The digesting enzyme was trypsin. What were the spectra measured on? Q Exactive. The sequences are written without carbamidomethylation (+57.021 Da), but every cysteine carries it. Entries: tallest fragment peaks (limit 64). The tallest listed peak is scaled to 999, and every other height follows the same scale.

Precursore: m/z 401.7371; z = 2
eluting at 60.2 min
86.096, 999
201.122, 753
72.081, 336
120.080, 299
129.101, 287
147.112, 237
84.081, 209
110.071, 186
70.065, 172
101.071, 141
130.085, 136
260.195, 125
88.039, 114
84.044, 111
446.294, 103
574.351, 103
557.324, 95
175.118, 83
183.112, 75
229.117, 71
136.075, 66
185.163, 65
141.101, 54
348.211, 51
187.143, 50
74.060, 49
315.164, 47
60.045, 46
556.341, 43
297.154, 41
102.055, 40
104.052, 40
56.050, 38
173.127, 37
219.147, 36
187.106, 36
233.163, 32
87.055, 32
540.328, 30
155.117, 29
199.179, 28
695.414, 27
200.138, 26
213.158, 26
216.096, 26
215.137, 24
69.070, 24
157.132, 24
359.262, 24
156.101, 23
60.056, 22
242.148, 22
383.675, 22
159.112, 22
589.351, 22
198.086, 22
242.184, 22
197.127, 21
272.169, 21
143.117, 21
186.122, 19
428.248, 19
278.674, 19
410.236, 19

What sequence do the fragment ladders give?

The neutral mass calculated from the precursor m/z 401.7371 and charge 2+ is 801.460 Da.

Starting from water plus a proton (19.018), the y series reads from the C-terminus:
y1 147.112: +128.094 = K
y2 260.195: +113.083 = L/I
y3 359.262: +99.067 = V
y4 446.294: +87.032 = S
y5 574.351: +128.057 = Q
Difference between MH+ and the last y ion: 228.12 = a mass that would fit D + L/I, or E + V

Putting the steps together: <228.12>QSVLK. This is not a full sequence. Leu and Ile weigh the same, so both are written L.

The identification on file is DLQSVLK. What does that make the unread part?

- DL: calculated 228.111, observed 228.12
Calculated mass 801.460 Da; observed 801.460 Da.

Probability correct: 99%
Fragment assignments: Imm-L/I = 86.096; a2 = 201.122; Imm-V = 72.081; y1-H2O = 129.101; y1 = 147.112; Imm-K-NH3 = 84.081; Imm-Q = 101.071; y1-NH3 = 130.085; y2 = 260.195; a1 = 88.039; Imm-Q-NH3 = 84.044; y4 = 446.294; y5 = 574.351; y5-NH3 = 557.324; b2 = 229.117; VL-CO internal = 185.163; QSV internal = 315.164; Imm-S = 60.045; y5-H2O = 556.341; QSV-H2O internal = 297.154; SV internal = 187.106; VL internal = 213.158; QS internal = 216.096; y4-NH3++ = 215.137; y3 = 359.262; LQ internal = 242.148; SV-CO internal = 159.112; QS-H2O internal = 198.086; y2-H2O = 242.184; LQSV internal = 428.248; y5-H2O++ = 278.674